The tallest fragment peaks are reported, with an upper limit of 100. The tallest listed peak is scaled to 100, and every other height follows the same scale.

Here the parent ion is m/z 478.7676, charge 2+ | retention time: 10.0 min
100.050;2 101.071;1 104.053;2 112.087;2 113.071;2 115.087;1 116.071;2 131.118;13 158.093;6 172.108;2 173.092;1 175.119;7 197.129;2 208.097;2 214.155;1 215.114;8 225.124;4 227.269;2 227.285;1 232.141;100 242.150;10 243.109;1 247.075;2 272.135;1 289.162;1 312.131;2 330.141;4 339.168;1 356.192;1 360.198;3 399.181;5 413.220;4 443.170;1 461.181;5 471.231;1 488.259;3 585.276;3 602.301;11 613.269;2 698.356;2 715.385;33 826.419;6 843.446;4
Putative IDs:
1) LQLNQANR (0.99)
PTMs: none | Molecular formula: C39H69N15O13 | Mass error: +0.8 ppm | Explained intensity: 37% | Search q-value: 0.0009 | Precursor neutral mass: 955.521 Da | Stretches of unproven order: none
Interpreted peaks: 101.071 Imm-Q | 112.087 Imm-R-NH3 | 158.093 y1-NH3 | 175.119 y1 | 214.155 a2 | 225.124 b2-NH3 | 242.150 b2 | 272.135 y2-NH3 | 289.162 y2 | 356.192 int. QLN | 360.198 y3 | 471.231 y4-NH3 | 488.259 y4 | 585.276 y5-NH3 | 602.301 y5 | 698.356 y6-NH3 | 715.385 y6 | 826.419 y7-NH3 | 843.446 y7

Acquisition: The protease here was trypsin. Fragmented by HCD.